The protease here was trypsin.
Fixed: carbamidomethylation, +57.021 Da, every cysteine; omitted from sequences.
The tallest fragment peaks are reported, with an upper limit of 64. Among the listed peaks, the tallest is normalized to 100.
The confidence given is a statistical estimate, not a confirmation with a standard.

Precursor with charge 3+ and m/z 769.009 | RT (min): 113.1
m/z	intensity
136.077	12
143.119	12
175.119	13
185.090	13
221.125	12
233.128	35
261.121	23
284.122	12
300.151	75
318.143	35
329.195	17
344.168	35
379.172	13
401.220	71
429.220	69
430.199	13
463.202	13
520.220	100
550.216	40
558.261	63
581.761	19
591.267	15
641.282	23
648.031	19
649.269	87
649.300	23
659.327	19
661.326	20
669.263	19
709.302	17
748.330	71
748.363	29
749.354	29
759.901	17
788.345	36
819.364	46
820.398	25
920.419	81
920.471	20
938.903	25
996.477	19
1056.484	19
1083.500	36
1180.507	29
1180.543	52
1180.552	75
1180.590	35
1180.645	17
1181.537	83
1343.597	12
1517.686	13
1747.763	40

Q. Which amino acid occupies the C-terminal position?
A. R, arginine.

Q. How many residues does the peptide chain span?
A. The peptide has 20 residues.

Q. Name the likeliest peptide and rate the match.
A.
1) [Gln->pyro-Glu]-QFGLETESSYPYTAVEGQCR	99%

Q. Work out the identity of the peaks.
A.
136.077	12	Y immonium
143.119	12	unassigned
175.119	13	y(1)
185.090	13	unassigned
221.125	12	unassigned
233.128	35	internal-YP-CO
261.121	23	internal-YP
284.122	12	unassigned
300.151	75	unassigned
318.143	35	unassigned
329.195	17	unassigned
344.168	35	unassigned
379.172	13	unassigned
401.220	71	a(4)
429.220	69	b(4)
430.199	13	unassigned
463.202	13	y(3)
520.220	100	y(4)
550.216	40	unassigned
558.261	63	b(5)
581.761	19	y(10)-H2O++
591.267	15	unassigned
641.282	23	b(6)-H2O
648.031	19	unassigned
649.269	87	y(5)
649.300	23	unassigned
659.327	19	unassigned
661.326	20	unassigned
669.263	19	unassigned
709.302	17	unassigned
748.330	71	y(6)
748.363	29	unassigned
749.354	29	unassigned
759.901	17	unassigned
788.345	36	b(7)
819.364	46	y(7)
820.398	25	unassigned
920.419	81	y(8)
920.471	20	unassigned
938.903	25	y(16)++
996.477	19	unassigned
1056.484	19	unassigned
1083.500	36	y(9)
1180.507	29	unassigned
1180.543	52	y(10)
1180.552	75	unassigned
1180.590	35	unassigned
1180.645	17	unassigned
1181.537	83	unassigned
1343.597	12	y(11)
1517.686	13	y(13)
1747.763	40	y(15)

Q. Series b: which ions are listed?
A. b4, b5 and b7.

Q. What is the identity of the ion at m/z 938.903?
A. The ion at m/z 938.903 is y(16)++, corresponding to the last 16 residues (ETESSYPYTAVEGQCR), charge 2+.